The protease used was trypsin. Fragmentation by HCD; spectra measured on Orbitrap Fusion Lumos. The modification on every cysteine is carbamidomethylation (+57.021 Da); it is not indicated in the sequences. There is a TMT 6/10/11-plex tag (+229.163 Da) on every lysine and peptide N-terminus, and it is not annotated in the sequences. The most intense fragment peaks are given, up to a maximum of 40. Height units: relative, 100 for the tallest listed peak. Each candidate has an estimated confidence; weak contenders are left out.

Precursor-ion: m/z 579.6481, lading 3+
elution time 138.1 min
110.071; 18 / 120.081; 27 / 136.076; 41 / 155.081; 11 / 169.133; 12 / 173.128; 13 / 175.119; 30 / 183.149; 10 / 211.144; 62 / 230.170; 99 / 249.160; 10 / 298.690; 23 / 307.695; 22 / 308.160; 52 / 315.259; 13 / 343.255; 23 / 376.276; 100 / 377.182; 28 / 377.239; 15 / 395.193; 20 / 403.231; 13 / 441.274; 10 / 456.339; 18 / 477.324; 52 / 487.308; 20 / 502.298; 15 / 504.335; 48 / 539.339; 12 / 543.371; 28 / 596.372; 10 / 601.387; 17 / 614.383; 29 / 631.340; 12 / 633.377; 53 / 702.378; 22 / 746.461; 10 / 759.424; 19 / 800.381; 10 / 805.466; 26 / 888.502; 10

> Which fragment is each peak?
175.12	y1 +R
403.23	y3 +VE
502.30	y4 +V
631.34	y5 +E
702.38	y6 +A
343.26	b1 +I
456.34	b2 +L
543.37	b3 +S
805.47	b5 +FD
888.50	b6-H2O
315.26	a1
120.08	immonium F
230.17	whole tag

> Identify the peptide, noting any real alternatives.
{"ILSFDTEAEVVER": "near certain"}

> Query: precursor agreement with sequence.
Referenced to the computed m/z of 579.6471, the error is +1.7 ppm.

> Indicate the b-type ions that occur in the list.
b1, b2, b3 and b5.